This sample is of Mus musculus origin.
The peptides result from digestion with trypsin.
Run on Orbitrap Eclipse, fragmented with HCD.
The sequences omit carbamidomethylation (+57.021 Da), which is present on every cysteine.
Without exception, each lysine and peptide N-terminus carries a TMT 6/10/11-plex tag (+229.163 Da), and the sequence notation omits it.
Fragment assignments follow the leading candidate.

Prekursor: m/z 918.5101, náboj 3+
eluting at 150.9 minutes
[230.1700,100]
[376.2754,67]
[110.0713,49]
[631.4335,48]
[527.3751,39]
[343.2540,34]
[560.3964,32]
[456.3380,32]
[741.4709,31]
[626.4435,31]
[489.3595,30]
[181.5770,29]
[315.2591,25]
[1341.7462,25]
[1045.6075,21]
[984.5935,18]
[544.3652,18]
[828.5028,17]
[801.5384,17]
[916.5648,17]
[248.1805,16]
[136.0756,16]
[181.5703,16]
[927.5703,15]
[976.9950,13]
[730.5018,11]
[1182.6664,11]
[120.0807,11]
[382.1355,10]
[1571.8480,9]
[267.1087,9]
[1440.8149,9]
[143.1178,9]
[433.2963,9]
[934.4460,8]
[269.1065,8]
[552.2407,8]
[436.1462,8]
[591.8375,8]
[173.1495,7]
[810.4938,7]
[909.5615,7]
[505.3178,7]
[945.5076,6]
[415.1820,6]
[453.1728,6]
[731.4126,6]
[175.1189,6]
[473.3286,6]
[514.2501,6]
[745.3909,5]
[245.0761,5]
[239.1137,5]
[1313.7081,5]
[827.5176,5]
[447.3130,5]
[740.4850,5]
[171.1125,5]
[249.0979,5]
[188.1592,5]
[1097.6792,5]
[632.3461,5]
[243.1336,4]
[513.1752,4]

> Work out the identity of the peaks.
376.2754: y1 +K
489.3595: y2 +L
560.3964: y3 +A
631.4335: y4 +A
730.5018: y5 +V
801.5384: y6 +A
916.5648: y7 +D
1045.6075: y8 +E
1182.6664: y9 +H
591.8375: y9 2+
1313.7081: y10 +M
343.2540: b1 +I
456.3380: b2 +L
527.3751: b3 +A
626.4435: b4 +V
741.4709: b5 +N(deam)
828.5028: b6 +S
927.5703: b7 +V
984.5935: b8 +G
1097.6792: b9 +L
1341.7462: b11 +ED
1440.8149: b12 +V
1571.8480: b13 +M
976.9950: b16 2+ +HED
810.4938: b6-H2O
909.5615: b7-H2O
315.2591: a1
143.1178: int(AV-CO)
171.1125: int(AV)
239.1137: int(HE-CO)
243.1336: int(LE)
245.0761: int(ED)
249.0979: int(HE-H2O)
267.1087: int(HE)
269.1065: int(MH)
382.1355: int(HED)
415.1820: int(GLED)
453.1728: int(HEDA)
513.1752: int(MHED)
110.0713: immonium H
230.1700: cleaved tag

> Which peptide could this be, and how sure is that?
- ILAVN(deam)SVGLEDVMHEDAVAALK (confident, 98%)

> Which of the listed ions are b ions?
b1, b2, b3, b4, b5, b6, b7, b8, b9, b11, b12, b13 and b16.

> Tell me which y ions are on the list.
y1, y2, y3, y4, y5, y6, y7, y8, y9 and y10.

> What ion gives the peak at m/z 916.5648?
That peak, m/z 916.5648, is y7: the last 7 residues (DAVAALK), charge 1+.